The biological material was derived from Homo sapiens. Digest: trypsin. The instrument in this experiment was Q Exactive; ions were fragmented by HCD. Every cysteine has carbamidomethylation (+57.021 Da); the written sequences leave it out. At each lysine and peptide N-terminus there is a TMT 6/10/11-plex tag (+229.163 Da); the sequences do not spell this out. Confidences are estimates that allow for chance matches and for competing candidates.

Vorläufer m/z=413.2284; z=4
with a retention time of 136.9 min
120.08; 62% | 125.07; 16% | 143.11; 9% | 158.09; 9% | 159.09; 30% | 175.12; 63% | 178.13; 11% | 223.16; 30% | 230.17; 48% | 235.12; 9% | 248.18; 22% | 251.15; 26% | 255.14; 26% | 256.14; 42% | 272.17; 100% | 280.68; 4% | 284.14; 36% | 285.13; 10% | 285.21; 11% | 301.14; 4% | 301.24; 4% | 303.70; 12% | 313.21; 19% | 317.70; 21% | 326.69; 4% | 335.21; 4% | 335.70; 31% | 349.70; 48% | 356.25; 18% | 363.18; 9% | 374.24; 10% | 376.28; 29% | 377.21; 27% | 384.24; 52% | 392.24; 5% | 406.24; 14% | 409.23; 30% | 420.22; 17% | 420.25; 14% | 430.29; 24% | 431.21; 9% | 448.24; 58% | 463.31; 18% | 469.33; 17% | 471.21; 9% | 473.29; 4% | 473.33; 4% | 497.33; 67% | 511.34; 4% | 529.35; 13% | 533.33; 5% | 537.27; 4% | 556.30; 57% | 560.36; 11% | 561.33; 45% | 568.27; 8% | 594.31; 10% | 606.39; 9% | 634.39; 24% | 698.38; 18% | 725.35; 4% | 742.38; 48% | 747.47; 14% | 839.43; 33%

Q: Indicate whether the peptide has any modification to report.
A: Yes, the following: oxidation on M1.

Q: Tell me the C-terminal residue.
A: Arginine (R)

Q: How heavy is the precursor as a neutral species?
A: Take the m/z, subtract 1.00728, multiply what remains by 4, and you get 1648.884 Da.

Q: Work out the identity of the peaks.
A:
120.08  Imm-F
158.09  y1-NH3
159.09  Imm-W
175.12  y1
223.16  internal-LH-CO
230.17  intact tag
235.12  internal-HP
251.15  internal-LH
255.14  y2-NH3
256.14  internal-PW-CO
272.17  y2
284.14  internal-PW
285.13  internal-FH
349.70  b4^2
363.18  y5-NH3^2
377.21  b1
384.24  b2-CH4SO
406.24  b5^2
409.23  y3
420.22  y6^2
420.25  a2
431.21  internal-PWF
448.24  b2
471.21  internal-WFH
497.33  b3-CH4SO
533.33  a3
556.30  y4
561.33  b3
568.27  internal-PWFH
634.39  b4-CH4SO
698.38  b4
725.35  y5-NH3
742.38  y5
747.47  b5-CH4SO
839.43  y6

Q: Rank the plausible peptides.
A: M[Oxidation]ALHLPWFHPR (99%)

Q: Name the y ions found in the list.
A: y1, y2, y3, y4, y5 and y6.